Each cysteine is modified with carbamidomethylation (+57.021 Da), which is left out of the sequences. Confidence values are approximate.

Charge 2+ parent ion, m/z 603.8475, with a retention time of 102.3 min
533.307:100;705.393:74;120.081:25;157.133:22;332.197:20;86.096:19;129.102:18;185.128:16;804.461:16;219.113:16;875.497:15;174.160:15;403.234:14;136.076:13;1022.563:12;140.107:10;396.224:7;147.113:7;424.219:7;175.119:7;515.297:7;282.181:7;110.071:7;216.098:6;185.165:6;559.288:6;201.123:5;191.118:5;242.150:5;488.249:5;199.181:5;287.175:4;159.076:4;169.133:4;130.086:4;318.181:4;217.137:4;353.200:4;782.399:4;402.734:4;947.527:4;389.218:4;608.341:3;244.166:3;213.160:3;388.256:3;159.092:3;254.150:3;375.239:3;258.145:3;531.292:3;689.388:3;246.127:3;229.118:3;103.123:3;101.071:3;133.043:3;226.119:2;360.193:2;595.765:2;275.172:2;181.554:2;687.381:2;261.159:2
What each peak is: 705.393 [y5] | 120.081 [immonium F] | 157.133 [a2] | 332.197 [b3] | 86.096 [immonium L/I] | 129.102 [y1-H2O] | 185.128 [b2] | 804.461 [y6] | 219.113 [int FA] | 875.497 [y7] | 403.234 [b4] | 136.076 [immonium Y] | 1022.563 [y8] | 396.224 [int PK[+56.0262]N] | 147.113 [y1] | 424.219 [y3] | 282.181 [int PK[+56.0262]] | 559.288 [int PK[+56.0262]NY] | 191.118 [int FA-CO] | 130.086 [y1-NH3] | 318.181 [int FAV] | 353.200 [y5++] | 402.734 [y6++] | 608.341 [y4] | 375.239 [a4] | 261.159 [int LF]
Proposed sequence: ALFAVPK[+56.0262]NYK - 0.90
Mods: propionylation on K7
Mass error: -0.3 ppm
From protein: Cleavage and polyadenylation specificity factor subunit 5 (NUDT21, O43809)
Residues: 183-192
Precursor neutral mass: 1205.680 Da

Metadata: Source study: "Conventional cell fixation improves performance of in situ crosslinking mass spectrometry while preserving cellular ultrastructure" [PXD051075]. The study covers Escherichia coli and Homo sapiens. Recorded for this sample: strain: A549; material: cells; treatment: 4% formaldehyde fixation; dose: 1 mM labeling reagent; time: 30 min labeling; medium: Ham's F-12K with 10% FBS. Proteins were subjected to digestion with trypsin. The spectra come from Orbitrap Eclipse, and fragmentation was by HCD.